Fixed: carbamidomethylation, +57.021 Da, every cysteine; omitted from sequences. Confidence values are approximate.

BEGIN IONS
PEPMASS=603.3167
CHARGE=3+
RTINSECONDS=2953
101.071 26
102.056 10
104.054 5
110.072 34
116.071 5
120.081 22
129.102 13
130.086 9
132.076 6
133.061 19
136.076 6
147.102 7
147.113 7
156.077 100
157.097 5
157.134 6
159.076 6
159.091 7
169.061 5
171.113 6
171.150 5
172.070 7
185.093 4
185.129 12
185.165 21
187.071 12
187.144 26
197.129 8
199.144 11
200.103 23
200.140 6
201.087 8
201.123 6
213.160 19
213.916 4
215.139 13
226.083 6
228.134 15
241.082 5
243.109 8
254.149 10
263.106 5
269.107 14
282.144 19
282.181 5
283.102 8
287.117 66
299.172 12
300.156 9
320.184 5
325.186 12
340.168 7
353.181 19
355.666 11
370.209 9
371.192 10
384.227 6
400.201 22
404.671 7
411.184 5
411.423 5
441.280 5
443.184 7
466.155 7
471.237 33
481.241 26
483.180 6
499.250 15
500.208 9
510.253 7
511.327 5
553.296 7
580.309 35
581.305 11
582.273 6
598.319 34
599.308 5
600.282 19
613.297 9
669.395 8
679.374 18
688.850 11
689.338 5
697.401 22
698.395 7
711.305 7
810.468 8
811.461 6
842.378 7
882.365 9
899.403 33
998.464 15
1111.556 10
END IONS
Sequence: EGLAQVVLVGNQEAIMH
Probability correct: 99%
Competing matches: none found
Error: -0.9 ppm | Explained intensity: 68% | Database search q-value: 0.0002 | Neutral mass: 1806.928 Da | Specificity: one end was not made by the enzyme | Order not fixed by the main ion series: E1-G2, N11-Q12
Peak assignments:
156.08 y1
287.12 y2
400.20 y3
471.24 y4
600.28 y5
842.38 y7
899.40 y8
998.46 y9
1111.56 y10
187.07 b2
300.16 b3
371.19 b4
499.25 b5
598.32 b6
810.47 b8
269.11 y2-18
582.27 y5-18
355.67 y6-18^2
169.06 b2-18
282.14 b3-18
353.18 b4-18
481.24 b5-18
580.31 b6-18
679.37 b7-18
102.06 a1
159.08 a2
129.10 internal VG-28
157.10 internal VG
157.13 internal LA-28
171.11 internal GL
171.15 internal VV-28
172.07 internal GN
185.13 internal LA
185.17 internal VL-28
199.14 internal VV
200.10 internal AQ
200.14 internal QV-28
201.09 internal EA
213.16 internal VL
228.13 internal QV
243.11 internal NQ
299.17 internal AQV
370.21 internal GLAQ
384.23 internal LVGN
101.07 imm. Q
104.05 imm. M
110.07 imm. H

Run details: Proteolysis: trypsin. Instrument: Q Exactive HF; fragmentation: HCD.